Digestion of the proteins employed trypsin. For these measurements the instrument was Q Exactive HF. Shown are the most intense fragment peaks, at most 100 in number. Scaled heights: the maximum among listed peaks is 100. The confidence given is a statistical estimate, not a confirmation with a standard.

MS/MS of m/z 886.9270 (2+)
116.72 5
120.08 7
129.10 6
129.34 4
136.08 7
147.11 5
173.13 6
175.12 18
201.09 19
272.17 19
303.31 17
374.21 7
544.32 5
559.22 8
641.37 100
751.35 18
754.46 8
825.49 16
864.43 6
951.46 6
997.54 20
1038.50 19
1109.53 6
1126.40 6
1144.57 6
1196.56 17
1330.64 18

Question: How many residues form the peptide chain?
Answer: Peptide length = 17 residues.

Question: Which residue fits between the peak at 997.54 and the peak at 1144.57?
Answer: Measured gap 147.03 versus residue mass 147.04: a match to methionine (M) with oxidation.

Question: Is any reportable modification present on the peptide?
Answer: Yes. On the peptide: oxidation on M7.

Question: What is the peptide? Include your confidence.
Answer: {"AEIEGEM(+15.99)GDALPGLQAR": "99%"}

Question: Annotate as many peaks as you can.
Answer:
  175.12 y1+
  374.21 y3+
  544.32 y5+
  641.37 y6+
  754.46 y7+
  825.49 y8+
  997.54 y10+
  1144.57 y11+
  1330.64 y13+
  201.09 b2+

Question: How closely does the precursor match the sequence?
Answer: Calc. m/z 886.9278, error -0.9 ppm.

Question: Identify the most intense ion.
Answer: m/z 641.37, ion y6+, the last 6 residues (PGLQAR), charge 1+.

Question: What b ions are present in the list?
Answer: b2.

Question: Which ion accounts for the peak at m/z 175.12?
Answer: For m/z 175.12, the assignment is y1+: the last residue (R), charge 1+.